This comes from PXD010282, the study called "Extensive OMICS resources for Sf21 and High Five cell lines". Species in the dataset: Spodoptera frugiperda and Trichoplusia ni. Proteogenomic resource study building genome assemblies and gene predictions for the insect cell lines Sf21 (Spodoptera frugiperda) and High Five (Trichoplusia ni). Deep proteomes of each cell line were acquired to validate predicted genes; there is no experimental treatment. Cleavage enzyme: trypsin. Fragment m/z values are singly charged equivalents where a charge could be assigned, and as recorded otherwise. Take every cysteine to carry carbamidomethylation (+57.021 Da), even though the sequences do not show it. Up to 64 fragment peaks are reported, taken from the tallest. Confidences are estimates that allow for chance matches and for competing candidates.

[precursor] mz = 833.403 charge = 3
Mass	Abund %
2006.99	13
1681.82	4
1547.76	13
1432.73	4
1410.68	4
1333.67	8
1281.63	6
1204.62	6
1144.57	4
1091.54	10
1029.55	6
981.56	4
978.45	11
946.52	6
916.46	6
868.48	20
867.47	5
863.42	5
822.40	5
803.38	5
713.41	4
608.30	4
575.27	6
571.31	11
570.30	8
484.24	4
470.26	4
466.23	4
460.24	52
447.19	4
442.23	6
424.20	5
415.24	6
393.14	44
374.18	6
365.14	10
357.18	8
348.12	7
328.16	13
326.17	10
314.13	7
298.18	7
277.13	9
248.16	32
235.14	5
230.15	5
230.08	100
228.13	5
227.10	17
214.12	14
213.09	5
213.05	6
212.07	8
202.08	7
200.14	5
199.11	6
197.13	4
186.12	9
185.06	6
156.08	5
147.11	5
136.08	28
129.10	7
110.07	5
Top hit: DNYVPEVSALEHDIIEVDPDTK
Certainty: 99%
Mods: none | Chemical formula: C109H168N26O41 | Calculated mass: 2497.1860 Da | Share of listed intensity explained: 63% | Backbone bonds with an ion: 14 of 21 | Precursor neutral mass: 2497.187 Da
Fragment ions: 110.07 imm H, 129.10 y1-H2O+, 136.08 imm Y, 147.11 y1+, 197.13 int(VP), 199.11 int(PE-CO), 202.08 a2+, 212.07 b2-H2O+, 213.05 b2-NH3+, 213.09 int(DP), 227.10 int(PE), 230.08 b2+, 230.15 y2-H2O+, 248.16 y2+, 314.13 int(PDT), 326.17 int(VPE), 365.14 a3+, 393.14 b3+, 442.23 y4-H2O+, 460.24 y4+, 484.24 int(PEVSA), 575.27 y5+, 803.38 y7+, 916.46 y8+, 1029.55 y9+, 1144.57 y10+, 1281.63 y11+, 1410.68 y12+, 1681.82 y15+, 2006.99 y18+